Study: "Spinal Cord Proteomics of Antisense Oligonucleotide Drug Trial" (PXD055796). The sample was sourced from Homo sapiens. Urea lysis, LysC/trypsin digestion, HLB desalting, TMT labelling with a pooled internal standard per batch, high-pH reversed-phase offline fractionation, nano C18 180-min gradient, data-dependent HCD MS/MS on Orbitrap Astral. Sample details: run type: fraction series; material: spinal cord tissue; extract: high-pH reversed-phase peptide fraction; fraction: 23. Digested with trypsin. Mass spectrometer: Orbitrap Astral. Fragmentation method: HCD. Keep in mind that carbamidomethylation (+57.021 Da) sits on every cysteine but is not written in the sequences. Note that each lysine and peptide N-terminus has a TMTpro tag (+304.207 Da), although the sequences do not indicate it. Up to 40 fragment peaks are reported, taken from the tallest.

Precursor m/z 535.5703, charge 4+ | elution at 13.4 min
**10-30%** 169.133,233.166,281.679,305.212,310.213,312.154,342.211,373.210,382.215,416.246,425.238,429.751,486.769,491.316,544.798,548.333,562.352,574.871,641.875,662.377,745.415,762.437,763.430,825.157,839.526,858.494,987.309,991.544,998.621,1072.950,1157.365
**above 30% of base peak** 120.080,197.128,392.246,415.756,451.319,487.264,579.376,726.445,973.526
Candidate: SVGNTIDPVILFQK, probability 0.99
PTMs: only the fixed ones
Explained intensity: 73%
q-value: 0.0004
From protein: Microtubule-associated protein 1B (MAP1B, P46821)
Organism: Homo sapiens
Measured neutral mass: 2138.252 Da
Annotation:
- 451.319: y1
- 579.376: y2
- 726.445: y3
- 839.526: y4
- 574.871: y7++
- 392.246: b1
- 491.316: b2
- 548.333: b3
- 662.377: b4
- 763.430: b5
- 991.544: b7
- 562.352: y2-NH3
- 281.679: y2-NH3++
- 745.415: b5-H2O
- 858.494: b6-H2O
- 973.526: b7-H2O
- 169.133: internal PV-CO
- 197.128: internal PV
- 310.213: internal PVI
- 312.154: internal DPV
- 425.238: internal IDPV
- 120.080: imm(F)
- 305.212: intact tag